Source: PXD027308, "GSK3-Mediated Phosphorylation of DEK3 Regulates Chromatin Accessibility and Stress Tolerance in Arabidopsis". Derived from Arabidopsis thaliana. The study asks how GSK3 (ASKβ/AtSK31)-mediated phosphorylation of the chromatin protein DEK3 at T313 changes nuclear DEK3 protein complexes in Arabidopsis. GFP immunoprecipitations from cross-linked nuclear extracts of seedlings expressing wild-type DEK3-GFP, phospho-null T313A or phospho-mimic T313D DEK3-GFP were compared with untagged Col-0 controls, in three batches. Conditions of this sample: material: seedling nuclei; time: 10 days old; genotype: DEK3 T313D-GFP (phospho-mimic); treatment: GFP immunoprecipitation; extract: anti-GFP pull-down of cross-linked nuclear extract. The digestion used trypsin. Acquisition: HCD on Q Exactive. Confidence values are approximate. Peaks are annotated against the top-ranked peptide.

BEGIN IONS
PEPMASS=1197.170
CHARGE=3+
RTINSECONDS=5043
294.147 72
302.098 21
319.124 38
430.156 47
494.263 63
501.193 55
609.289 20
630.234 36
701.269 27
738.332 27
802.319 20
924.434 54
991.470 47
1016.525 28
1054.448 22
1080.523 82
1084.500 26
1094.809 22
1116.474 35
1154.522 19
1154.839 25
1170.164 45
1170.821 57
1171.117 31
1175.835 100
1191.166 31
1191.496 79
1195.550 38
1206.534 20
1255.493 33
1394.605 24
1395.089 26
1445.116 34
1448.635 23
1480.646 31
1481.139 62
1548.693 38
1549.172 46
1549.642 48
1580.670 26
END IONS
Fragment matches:
294.15 y2+
494.26 y4+
609.29 y5+
738.33 y6+
924.43 y8+
1080.52 y10+
1195.55 y11+
991.47 y18++
1084.50 y20++
1206.53 y22++
1445.12 y26++
1580.67 y29++
302.10 b3+
430.16 b4+
501.19 b5+
630.23 b6+
701.27 b7+
802.32 b8+
1255.49 b23++
1016.53 y10-CH4SO+
1175.84 precursor-CH4SO+++
1191.17 precursor-H2O+++
1191.50 precursor-NH3+++
Peptide matches:
1. DEGQAEATNM[Oxidation]DEDADGKKEQTDDGVSVEDTVM[Oxidation]K | 99%
PTMs: oxidation on M10 and oxidation on M32; Chemical formula: C140H225N39O67S2; Monoisotopic mass: 3588.4839 Da; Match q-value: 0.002